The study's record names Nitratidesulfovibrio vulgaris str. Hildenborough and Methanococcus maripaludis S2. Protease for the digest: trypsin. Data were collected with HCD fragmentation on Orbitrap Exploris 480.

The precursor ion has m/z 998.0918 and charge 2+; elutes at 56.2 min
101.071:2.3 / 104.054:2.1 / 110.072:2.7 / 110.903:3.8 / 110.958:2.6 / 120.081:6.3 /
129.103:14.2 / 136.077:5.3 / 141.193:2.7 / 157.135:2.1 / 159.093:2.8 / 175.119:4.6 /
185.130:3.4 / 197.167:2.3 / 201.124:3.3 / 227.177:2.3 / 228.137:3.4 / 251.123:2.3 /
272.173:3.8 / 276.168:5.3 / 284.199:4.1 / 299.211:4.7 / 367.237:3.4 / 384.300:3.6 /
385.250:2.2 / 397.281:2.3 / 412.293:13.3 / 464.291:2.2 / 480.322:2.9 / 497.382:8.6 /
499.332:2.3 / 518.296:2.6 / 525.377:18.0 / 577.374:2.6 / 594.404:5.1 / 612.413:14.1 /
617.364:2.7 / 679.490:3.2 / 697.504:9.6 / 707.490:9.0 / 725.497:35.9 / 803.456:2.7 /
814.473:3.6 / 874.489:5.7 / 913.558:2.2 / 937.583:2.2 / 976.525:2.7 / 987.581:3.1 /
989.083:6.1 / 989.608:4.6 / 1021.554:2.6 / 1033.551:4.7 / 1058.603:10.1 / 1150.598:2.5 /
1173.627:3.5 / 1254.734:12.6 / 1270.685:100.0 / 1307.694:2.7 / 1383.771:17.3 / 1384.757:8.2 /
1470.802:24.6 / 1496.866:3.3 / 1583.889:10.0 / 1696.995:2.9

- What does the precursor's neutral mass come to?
  The m/z less the proton mass (1.00728), all multiplied by 2, is 1994.169 Da.

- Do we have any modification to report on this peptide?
  No modification to report.

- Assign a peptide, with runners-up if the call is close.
  * KGLLLSIPDAIAWVLETR (confidence 0.99)

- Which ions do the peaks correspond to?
  m/z 157.135: int AI-28
m/z 159.093: W immonium
m/z 175.119: y1
m/z 185.130: int AI
m/z 201.124: int LS
m/z 227.177: int LL
m/z 276.168: y2
m/z 284.199: int GLL
m/z 299.211: b3
m/z 384.300: a4
m/z 397.281: int GLLL
m/z 412.293: b4
m/z 497.382: a5
m/z 518.296: y4
m/z 525.377: b5
m/z 594.404: b6-18
m/z 612.413: b6
m/z 617.364: y5
m/z 697.504: a7
m/z 707.490: b7-18
m/z 725.497: b7
m/z 803.456: y6
m/z 874.489: y7
m/z 937.583: b9
m/z 987.581: y8
m/z 989.083: prec-18^2
m/z 1058.603: y9
m/z 1173.627: y10
m/z 1270.685: y11
m/z 1383.771: y12
m/z 1470.802: y13
m/z 1583.889: y14
m/z 1696.995: y15

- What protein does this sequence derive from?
  Vitamin B12-dependent ribonucleotide reductase (DVU_3379, Q725P5, Nitratidesulfovibrio vulgaris), residues 716 to 733.